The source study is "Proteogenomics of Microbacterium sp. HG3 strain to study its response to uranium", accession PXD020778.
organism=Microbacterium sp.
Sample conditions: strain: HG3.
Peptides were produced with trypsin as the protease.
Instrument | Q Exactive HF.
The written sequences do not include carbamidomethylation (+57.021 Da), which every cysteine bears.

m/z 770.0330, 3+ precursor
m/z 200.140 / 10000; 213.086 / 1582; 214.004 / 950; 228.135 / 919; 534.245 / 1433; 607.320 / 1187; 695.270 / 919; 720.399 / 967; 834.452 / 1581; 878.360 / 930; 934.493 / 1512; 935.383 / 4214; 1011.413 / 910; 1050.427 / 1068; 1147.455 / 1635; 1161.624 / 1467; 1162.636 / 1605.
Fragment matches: 534.245 (y5), 878.360 (y8 +PSC), 935.383 (y9 +G), 1147.455 (y11 +PD), 228.135 (b2 +NI), 834.452 (b8), 1161.624 (b11 +IVD), 200.140 (a2), 213.086 (internal-DP), 1162.636 (b11 isotope)
Possible sequences:
#1 NIGEIGHIIVDPDGPSCACGAR: 90%
Modified residues: only the fixed ones | Monoisotopic mass: 2307.0736 Da | Share of listed intensity explained: 77% | Bond coverage: 6 of 21 | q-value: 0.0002 | Precursor neutral mass: 2307.077 Da | Order not shown by the fragments: N1-I2, G3-I8, I9-D11, P12-D13, P15-C17, A18-R22